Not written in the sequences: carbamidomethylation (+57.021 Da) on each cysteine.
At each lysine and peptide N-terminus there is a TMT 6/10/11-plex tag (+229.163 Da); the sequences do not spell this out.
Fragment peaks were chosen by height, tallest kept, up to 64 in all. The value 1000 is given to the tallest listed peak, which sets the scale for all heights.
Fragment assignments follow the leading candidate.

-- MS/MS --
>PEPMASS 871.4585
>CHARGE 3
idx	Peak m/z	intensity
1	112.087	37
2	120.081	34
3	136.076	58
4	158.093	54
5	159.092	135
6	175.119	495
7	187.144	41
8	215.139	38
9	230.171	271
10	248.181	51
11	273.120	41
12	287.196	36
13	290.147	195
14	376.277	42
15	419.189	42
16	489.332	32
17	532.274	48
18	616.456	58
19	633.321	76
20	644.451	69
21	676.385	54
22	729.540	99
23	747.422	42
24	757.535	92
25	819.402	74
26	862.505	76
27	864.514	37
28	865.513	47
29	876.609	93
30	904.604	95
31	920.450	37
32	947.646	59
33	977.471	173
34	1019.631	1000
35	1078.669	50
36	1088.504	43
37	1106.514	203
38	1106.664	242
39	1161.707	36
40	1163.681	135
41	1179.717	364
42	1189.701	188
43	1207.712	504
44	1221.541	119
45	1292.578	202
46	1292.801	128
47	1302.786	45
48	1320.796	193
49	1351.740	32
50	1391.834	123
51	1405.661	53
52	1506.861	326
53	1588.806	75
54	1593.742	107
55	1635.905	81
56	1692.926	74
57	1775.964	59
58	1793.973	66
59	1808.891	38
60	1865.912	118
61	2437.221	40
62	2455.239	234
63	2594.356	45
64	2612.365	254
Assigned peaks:
112.087  imm R-NH3
120.081  imm F
158.093  y1-NH3
159.092  imm W
175.119  y1
187.144  internal TI-CO
215.139  internal TI
230.171  intact tag
273.120  y2-NH3
287.196  b1
290.147  y2
419.189  y3
532.274  y4
616.456  a2
633.321  y5
644.451  b2
729.540  a3
757.535  b3
819.402  y6
876.609  a4
904.604  b4
920.450  y7
977.471  y8
1019.631  b5
1078.669  a6
1088.504  y9-H2O
1106.514  y9
1106.664  b6
1179.717  a7
1189.701  b7-H2O
1207.712  b7
1221.541  y10
1292.578  y11
1292.801  a8
1302.786  b8-H2O
1320.796  b8
1391.834  b9
1405.661  y12
1506.861  b10
1593.742  y14
1635.905  b11
1692.926  b12
1775.964  b13-H2O
1793.973  b13
2612.365  precursor
Ranked matches:
#1 GKLFDSTIADEGTWTLEDR [99%]
Theoretical neutral mass: 2611.3535 Da; Precursor mass error: +0.0 ppm; Share of listed intensity explained: 84%; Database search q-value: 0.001; Source protein: NudC domain-containing protein 2 (NUDCD2, Q8WVJ2); Protein positions: 64-82; Organism: Homo sapiens; Order taken from the database: none

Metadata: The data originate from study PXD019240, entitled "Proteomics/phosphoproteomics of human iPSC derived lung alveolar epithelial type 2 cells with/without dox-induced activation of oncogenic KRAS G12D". Sample organism: Homo sapiens. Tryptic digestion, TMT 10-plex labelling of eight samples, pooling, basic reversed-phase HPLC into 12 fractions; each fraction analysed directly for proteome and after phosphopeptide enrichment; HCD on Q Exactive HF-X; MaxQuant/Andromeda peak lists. The sample: strain: iPSC line with NKX2-1 GFP and SFTPC tdTomato reporters; material: iPSC-derived alveolar epithelial type 2 cells; genotype: doxycycline-inducible KRAS G12D in AAVS1; extract: whole proteome; tmt mix: doxycycline vs vehicle. Cleavage enzyme: trypsin. The peptides were measured on Q Exactive HF-X. These are deconvoluted peaks, so an ion of higher charge, the precursor included, can appear at its 1+ m/z.